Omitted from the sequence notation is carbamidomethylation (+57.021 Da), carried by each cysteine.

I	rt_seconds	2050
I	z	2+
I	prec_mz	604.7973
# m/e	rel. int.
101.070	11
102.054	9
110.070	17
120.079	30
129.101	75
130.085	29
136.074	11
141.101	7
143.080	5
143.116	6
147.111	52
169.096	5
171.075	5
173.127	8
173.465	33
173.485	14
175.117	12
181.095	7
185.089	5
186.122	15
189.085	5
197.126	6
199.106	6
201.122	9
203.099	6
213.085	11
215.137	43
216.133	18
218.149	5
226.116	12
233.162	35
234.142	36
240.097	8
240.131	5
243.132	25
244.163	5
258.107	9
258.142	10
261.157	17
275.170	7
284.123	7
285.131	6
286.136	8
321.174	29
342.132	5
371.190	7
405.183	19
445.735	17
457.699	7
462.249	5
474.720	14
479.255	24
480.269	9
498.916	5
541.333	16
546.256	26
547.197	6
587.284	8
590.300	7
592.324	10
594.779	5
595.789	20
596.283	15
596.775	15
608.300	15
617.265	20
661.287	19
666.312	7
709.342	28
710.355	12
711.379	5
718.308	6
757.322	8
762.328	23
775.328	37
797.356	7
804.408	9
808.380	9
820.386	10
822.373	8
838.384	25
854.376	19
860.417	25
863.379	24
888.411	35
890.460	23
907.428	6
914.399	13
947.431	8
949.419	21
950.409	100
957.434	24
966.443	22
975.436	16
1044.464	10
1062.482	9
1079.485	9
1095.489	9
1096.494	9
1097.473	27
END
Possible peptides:
1. LEQETEGFQK (90%)
PTMs: none | Chemical formula: C52H81N13O20 | Calculated mass: 1207.5721 Da | Error: +6.6 ppm | Cleavages seen: 8 of 9 | Source protein: Plectin (ROHU_003979, A0A498NRH8) | Residues: 2260-2269 | Taxon: Labeo rohita
Ion assignments: 129.10 is y1-H2O | 147.11 is y1 | 215.14 is a2 | 120.08 is imm F | 130.09 is y1-NH3 | 709.34 is y6 | 838.38 is y7 | 243.13 is b2 | 479.26 is y4 | 966.44 is y8 | 949.42 is y8-NH3 | 595.79 is precursor-H2O²⁺ | 596.28 is precursor-NH3²⁺ | 608.30 is y5 | 474.72 is y8-H2O²⁺ | 101.07 is imm Q | 820.39 is y7-H2O | 1044.46 is b9-H2O | 258.14 is y2-NH3 | 102.05 is imm E | 1062.48 is b9 | 1096.49 is y9+i | 1095.49 is y9 | 275.17 is y2 | 371.19 is b3

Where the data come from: Biological source: Labeo rohita. The digesting enzyme was trypsin. Instrument used: Orbitrap Fusion. Fragmentation used: HCD.